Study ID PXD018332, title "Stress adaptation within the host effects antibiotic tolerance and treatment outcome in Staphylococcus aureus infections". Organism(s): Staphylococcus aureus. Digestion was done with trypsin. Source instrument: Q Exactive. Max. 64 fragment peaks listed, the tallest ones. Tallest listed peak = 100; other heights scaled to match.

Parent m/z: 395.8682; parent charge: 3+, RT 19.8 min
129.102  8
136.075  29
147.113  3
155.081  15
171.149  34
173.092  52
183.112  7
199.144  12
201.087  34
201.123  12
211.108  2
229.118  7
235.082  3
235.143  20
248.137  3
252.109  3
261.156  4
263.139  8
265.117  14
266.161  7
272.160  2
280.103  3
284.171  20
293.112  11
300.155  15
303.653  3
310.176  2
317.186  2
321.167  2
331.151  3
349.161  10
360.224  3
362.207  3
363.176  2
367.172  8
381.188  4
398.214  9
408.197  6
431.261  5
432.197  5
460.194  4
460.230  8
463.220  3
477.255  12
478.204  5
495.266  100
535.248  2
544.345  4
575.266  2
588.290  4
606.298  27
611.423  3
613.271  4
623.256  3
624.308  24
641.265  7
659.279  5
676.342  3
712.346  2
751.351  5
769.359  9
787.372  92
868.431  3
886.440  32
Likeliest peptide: AEVVYEPNHK - very strong, 99%
Modifications: none | Elemental formula: C53H80N14O17 | Theoretical neutral mass: 1184.5826 Da | Precursor error: +0.2 ppm | Intensity explained: 83% | Cleavages seen: 8 of 9 | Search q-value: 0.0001 | Protein: Proline--tRNA ligase (proS, Q99UK9) | Protein positions: 236-245 | Organism: Staphylococcus aureus | Neutral mass: 1184.583 Da | Stretches of unproven order: A1-E2
Peaks accounted for: y1 +K 147.11 | y2 +H 284.17 | y3 +N 398.21 | y4 +P 495.27 | y4^2 248.14 | y5 +E 624.31 | y6 +Y 787.37 | y7 +V 886.44 | b2 +AE 201.09 | b3 +V 300.16 | y1-H2O 129.10 | y2-H2O 266.16 | y3-NH3 381.19 | y4-H2O 477.26 | y5-H2O 606.30 | y5-H2O^2 303.65 | y6-H2O 769.36 | y7-H2O 868.43 | a2 173.09 | a3 272.16 | int(VV-CO) 171.15 | int(VV) 199.14 | int(EV-CO) 201.12 | int(EV-H2O) 211.11 | int(EV) 229.12 | int(VY-CO) 235.14 | int(NH) 252.11 | int(VY) 263.14 | int(YE-CO) 265.12 | int(YE) 293.11 | int(PNH) 349.16 | int(VVY) 362.21 | int(EPNH) 478.20 | Y immonium 136.08